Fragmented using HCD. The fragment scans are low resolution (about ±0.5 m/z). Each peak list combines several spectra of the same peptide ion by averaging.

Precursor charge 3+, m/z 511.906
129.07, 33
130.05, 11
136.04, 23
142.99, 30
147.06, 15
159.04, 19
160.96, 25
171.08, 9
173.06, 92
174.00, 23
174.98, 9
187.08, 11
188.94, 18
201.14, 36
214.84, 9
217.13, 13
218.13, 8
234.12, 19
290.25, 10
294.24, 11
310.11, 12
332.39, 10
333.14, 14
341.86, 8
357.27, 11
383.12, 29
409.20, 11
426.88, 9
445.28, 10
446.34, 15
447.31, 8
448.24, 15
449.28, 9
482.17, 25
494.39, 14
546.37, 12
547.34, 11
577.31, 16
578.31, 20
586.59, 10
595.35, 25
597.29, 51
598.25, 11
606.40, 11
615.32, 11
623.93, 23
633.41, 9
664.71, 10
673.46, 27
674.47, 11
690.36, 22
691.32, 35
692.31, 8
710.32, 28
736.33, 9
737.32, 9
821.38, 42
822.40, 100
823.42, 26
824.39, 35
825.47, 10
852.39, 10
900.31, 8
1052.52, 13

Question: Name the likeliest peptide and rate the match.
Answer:
* STVGHDLNLDVC[+45.9877]SK: 99%

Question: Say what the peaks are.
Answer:
129.07	y1-H2O+
147.06	y1+
171.08	b2-H2O+
173.06	b4++
217.13	y2-NH3+
234.12	y2+
383.12	y3+
482.17	y4+ or b5+
595.35	y10++
597.29	y5+ or b6+
623.93	y11++
673.46	y12++
710.32	y6+ or b7+
824.39	b8+ or y7+
1052.52	b10+ or y9+

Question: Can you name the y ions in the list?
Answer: y1, y2, y3, y10, y11 and y12.

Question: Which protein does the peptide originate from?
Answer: Large ribosomal subunit protein bL31 (rpmE, P0A7M9), residues 26 to 39.

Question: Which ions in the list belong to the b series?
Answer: b4.

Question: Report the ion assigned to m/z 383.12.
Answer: Identity of m/z 383.12: y3+ - the last 3 residues (CSK), charge 1+.